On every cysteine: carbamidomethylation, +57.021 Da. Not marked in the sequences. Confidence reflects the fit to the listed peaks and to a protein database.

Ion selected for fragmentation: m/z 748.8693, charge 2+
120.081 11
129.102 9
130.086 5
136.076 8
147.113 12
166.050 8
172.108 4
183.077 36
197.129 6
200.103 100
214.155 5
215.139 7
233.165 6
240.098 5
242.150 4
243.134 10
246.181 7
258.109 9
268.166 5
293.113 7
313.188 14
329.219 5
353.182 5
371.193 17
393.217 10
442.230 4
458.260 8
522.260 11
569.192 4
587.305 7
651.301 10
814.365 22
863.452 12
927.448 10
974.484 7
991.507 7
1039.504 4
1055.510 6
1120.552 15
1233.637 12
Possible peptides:
#1 AQIEQIYEEM[+15.9949]VK: 0.99
PTMs: oxidation on M10; Chemical formula: C65H105N15O23S; Calculated mass: 1495.7228 Da; Precursor error: +0.8 ppm; Explained intensity: 90%; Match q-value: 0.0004
Fragment assignments: y1 147.113 | y2 246.181 | y3 393.217 | y4 522.260 | y5 651.301 | y6 814.365 | y7 927.448 | y8 1055.510 | b2 200.103 | b3 313.188 | b4 442.230 | y1-H2O 129.102 | y1-NH3 130.086 | y3-CH4SO 329.219 | y4-CH4SO 458.260 | y5-CH4SO 587.305 | y7-CH4SO 863.452 | y8-CH4SO 991.507 | y9-CH4SO 1120.552 | y10-CH4SO 1233.637 | b2-NH3 183.077 | a2 172.108 | int QI-CO 214.155 | int IE-CO 215.139 | int EQ-H2O 240.098 | int QI 242.150 | int IE 243.134 | int EQ 258.109 | int YE 293.113 | int QIE-H2O 353.182 | int QIE 371.193 | int YEEM[+15.9949] 569.192 | imm Y 136.076

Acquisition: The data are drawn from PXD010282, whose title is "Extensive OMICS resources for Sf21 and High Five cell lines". The study's record names Spodoptera frugiperda and Trichoplusia ni. Sample conditions: strain: Sf21; material: cells; extract: tryptic peptides, high pH reversed-phase prefractionated; method: MaxQuant Andromeda peak list, HCD FTMS. Digest: trypsin. The software merged each recognised isotope cluster into one peak at charge 1.